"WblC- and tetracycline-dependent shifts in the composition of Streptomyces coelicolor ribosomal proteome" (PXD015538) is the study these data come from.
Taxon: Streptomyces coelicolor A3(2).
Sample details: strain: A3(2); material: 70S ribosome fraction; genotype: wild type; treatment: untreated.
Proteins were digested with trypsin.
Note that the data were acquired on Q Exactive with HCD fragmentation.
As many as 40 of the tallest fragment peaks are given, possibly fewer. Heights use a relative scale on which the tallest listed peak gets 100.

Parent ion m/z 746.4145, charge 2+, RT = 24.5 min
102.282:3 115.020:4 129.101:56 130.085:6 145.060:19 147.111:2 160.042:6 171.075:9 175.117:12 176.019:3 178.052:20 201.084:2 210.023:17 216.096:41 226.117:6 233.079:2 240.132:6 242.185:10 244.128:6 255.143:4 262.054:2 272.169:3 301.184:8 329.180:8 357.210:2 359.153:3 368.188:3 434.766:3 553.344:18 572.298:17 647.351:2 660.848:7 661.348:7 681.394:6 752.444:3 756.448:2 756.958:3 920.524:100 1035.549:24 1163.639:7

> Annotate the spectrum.
175.117 (y1), 272.169 (y2), 553.344 (y5), 681.394 (y6), 752.444 (y7), 920.524 (y9), 1035.549 (y10), 1163.639 (y11), 145.060 (b2), 216.096 (b3), 329.180 (b4), 572.298 (b6), 255.143 (y2-NH3), 301.184 (a4), 226.117 (int(QP)), 240.132 (int(PAA)), 242.185 (int(LK)), 244.128 (int(KD)), 357.210 (int(LKD)), 368.188 (int(PAAQ))

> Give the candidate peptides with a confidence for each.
{"SGALKDPAAQPLAPR": "near certain, 99%"}

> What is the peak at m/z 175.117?
At m/z 175.117 the ion is y1, which denotes the last residue (R), charge 1+.